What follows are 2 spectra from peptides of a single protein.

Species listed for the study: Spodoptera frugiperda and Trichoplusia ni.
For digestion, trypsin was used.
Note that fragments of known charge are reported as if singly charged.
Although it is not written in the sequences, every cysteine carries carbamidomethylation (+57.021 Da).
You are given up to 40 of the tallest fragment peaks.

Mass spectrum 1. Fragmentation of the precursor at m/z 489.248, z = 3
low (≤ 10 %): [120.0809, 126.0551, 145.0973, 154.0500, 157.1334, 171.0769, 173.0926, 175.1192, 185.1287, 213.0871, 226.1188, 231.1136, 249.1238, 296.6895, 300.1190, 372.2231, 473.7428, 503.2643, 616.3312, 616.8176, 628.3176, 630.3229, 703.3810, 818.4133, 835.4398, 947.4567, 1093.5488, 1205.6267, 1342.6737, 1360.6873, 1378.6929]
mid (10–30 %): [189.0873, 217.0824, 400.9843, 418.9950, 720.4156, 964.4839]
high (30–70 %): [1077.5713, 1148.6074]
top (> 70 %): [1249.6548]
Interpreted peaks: 175.1192 (y1 +R) | 720.4156 (y5) | 835.4398 (y6 +D) | 964.4839 (y7 +E) | 1077.5713 (y8 +L) | 1148.6074 (y9 +A) | 1249.6548 (y10 +T) | 1378.6929 (y11 +E) | 217.0824 (b2 +SE) | 818.4133 (y6-NH3) | 947.4567 (y7-NH3) | 473.7428 (y7-H2O 2+) | 616.3312 (y10-H2O 2+) | 616.8176 (y10-NH3 2+) | 1360.6873 (y11-H2O) | 300.1190 (b3-H2O) | 189.0873 (a2) | 145.0973 (TA-CO internal) | 157.1334 (AL-CO internal) | 173.0926 (TA internal) | 185.1287 (AL internal) | 120.0809 (immonium F)
Sequence: SETALEDEFIRR
Estimated confidence: 0.99

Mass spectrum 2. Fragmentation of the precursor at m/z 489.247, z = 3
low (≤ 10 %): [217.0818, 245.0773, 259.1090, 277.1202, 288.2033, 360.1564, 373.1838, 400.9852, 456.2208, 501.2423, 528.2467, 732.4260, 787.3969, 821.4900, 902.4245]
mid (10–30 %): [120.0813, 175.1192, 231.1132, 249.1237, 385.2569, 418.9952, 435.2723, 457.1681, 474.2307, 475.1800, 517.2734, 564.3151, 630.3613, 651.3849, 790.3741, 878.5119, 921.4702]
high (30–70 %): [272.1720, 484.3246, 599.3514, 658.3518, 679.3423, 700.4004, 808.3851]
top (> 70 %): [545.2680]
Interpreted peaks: 175.1192 (y1 +R) | 288.2033 (y2 +I) | 435.2723 (y3 +F) | 564.3151 (y4 +E) | 679.3423 (y5 +D) | 808.3851 (y6 +E) | 921.4702 (y7 +L) | 373.1838 (b3 +RSE) | 474.2307 (b4 +T) | 545.2680 (b5 +A) | 658.3518 (b6 +L) | 787.3969 (b7 +E) | 902.4245 (b8 +D) | 790.3741 (y6-H2O) | 456.2208 (b4-H2O) | 528.2467 (b5-NH3) | 517.2734 (a5) | 630.3613 (a6) | 217.0818 (SE internal) | 245.0773 (ED internal) | 249.1237 (EF-CO internal) | 259.1090 (EF-H2O internal) | 277.1202 (EF internal) | 120.0813 (immonium F)
Sequence: RSETALEDEFIR
Estimated confidence: 0.99

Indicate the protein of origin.
28S ribosomal protein S24, mitochondrial (LOC113496427, A0A7E5VT41, Trichoplusia ni).

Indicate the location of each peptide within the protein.
RSETALEDEFIR (85-96), SETALEDEFIRR (86-97).

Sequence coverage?
They cover 8% of the protein, 13 of its 172 residues.